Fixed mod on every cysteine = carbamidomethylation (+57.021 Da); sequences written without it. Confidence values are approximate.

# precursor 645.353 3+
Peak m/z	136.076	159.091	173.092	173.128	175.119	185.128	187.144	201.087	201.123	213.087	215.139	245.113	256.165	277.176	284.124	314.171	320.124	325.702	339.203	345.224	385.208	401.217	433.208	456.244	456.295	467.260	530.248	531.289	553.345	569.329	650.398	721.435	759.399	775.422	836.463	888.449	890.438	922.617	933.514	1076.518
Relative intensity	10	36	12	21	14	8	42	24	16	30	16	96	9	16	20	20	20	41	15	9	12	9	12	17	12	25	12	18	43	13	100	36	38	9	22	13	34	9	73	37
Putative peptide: AELAALGFDLPDAPPPLAR
Assignment confidence: 99%
Alternative assignments: none found
Calculated mass: 1933.0309 Da
Cleavages seen: 13 of 18
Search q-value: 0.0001
Residues the ladder does not order: A1-E2, G7-D9, P16-A18
Peak assignments: 173.09 (a(2)), 175.12 (y(1)), 185.13 (internal LA), 201.09 (b(2)), 213.09 (internal PD), 256.17 (internal LAA), 277.18 (y(5)++), 284.12 (internal PDA), 314.17 (b(3)), 320.12 (internal GFD), 325.70 (y(6)++), 385.21 (b(4)), 433.21 (internal LGFD), 456.24 (b(5)), 456.30 (y(4)), 467.26 (y(9)++), 553.35 (y(5)), 569.33 (b(6)), 650.40 (y(6)), 721.44 (y(7)), 775.42 (y(15)++), 836.46 (y(8)), 888.45 (b(9)), 933.51 (y(9))

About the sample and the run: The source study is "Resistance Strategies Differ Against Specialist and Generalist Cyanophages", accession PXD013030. Sample details: organism: Synechococcus; treatment: cyanophage infection. The peptides result from digestion with trypsin. Instrument used: Q Exactive. Fragmentation used: HCD.